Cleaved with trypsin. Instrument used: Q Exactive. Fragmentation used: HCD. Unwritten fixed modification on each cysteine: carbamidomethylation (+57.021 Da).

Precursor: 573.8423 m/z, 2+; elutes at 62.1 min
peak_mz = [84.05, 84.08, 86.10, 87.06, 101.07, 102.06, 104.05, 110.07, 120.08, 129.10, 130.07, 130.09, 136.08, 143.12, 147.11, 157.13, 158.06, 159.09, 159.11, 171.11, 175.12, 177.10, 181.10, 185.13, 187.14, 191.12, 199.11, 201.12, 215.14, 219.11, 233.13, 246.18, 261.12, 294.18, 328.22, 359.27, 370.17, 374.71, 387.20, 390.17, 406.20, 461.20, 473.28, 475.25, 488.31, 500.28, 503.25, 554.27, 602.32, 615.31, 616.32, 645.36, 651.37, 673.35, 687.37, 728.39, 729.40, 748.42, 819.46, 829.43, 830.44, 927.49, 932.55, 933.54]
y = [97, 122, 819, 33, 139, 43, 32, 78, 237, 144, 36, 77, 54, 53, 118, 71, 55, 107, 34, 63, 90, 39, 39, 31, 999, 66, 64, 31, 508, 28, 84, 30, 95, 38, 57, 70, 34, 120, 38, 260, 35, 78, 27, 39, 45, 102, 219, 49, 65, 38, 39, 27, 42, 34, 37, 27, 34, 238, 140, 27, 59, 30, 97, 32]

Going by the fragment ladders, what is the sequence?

The neutral mass of the precursor (m/z 573.8423, 2+) is 1145.670 Da.

The y series is read from the C-terminus and starts from water plus a proton (19.018):
y1 147.11: +128.09 = K
y2 246.18: +99.07 = V
y3 359.27: +113.09 = L/I
y4 488.31: +129.04 = E
y5 651.37: +163.06 = Y
y6 748.42: +97.05 = P
y7 819.46: +71.04 = A
y8 932.55: +113.09 = L/I
Delta mass, final y ion to intact peptide (MH+): 214.13 = possibly L/I + T (order not shown)

For the b series, read from the N-terminus and start from a proton (1.007):
b2 215.14: +214.13 = possibly L/I + T (order not shown)
b3 328.22: +113.08 = L/I

Together the steps give (214.13 Da)LAPYELVK, with each open stretch written as its mass. Leu and Ile weigh the same, so both are written L.

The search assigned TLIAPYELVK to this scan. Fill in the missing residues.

214.13: TL, 214.132 by calculation
The whole peptide comes to 1145.670 Da, against 1145.670 measured.

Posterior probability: 99%
Fragment matches:
  187.14 a_2
  86.10 imm(L/I)
  215.14 b_2
  390.17 PYE internal
  748.42 y_6
  503.25 PYEL internal
  129.10 y_1-H2O
  819.46 y_7
  84.08 imm(K-NH3)
  374.71 y_6++
  147.11 y_1
  84.05 imm(E-H2O)
  932.55 y_8
  261.12 PY internal
  233.13 PY-CO internal
  461.20 APYE internal
  130.09 y_1-NH3
  157.13 IA-CO internal
  359.27 y_3
  602.32 PYELV internal
  328.22 b_3
  136.08 imm(Y)
  488.31 y_4
  102.06 imm(E)
  651.37 y_5
  406.20 YEL internal
  185.13 IA internal
  246.18 y_2